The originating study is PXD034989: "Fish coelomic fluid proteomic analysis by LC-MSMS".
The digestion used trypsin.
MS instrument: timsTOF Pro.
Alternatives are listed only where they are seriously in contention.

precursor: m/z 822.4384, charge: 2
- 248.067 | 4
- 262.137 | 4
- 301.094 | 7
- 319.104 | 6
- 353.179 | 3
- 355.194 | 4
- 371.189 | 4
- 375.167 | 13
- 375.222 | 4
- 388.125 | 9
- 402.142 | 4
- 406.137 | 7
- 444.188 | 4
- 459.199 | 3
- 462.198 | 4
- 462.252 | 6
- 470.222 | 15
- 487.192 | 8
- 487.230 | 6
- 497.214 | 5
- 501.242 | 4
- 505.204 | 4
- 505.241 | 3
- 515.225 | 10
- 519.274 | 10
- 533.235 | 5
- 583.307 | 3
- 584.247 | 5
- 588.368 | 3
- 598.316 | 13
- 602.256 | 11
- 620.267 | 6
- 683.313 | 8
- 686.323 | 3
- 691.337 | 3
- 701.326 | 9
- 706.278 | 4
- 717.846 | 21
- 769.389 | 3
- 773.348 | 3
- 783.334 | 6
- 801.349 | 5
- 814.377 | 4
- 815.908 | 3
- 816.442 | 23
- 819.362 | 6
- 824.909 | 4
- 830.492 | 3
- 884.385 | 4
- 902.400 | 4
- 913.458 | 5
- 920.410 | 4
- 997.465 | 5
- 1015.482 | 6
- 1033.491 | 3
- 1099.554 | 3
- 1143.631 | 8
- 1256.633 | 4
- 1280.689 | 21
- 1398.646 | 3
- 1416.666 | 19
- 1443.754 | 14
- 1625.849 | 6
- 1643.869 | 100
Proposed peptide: SLYHGQQLETLGGLK
Posterior probability: 0.90
Close rivals: none close
Molecular formula: C73H118N20O23 | Share of listed intensity explained: 31% | Bond coverage: 6 of 14 | Protein match: Transforming growth factor-beta-induced protein ig-h3 (tgfbi, A0A8C9ZY44) | Residues: 440-454 | Measured neutral mass: 1642.862 Da
Assignments:
501.242	b4
588.368	y6
686.323	b6
814.377	b7
830.492	y8
1143.631	y11
1280.689	y12
1443.754	y13
1643.869	parent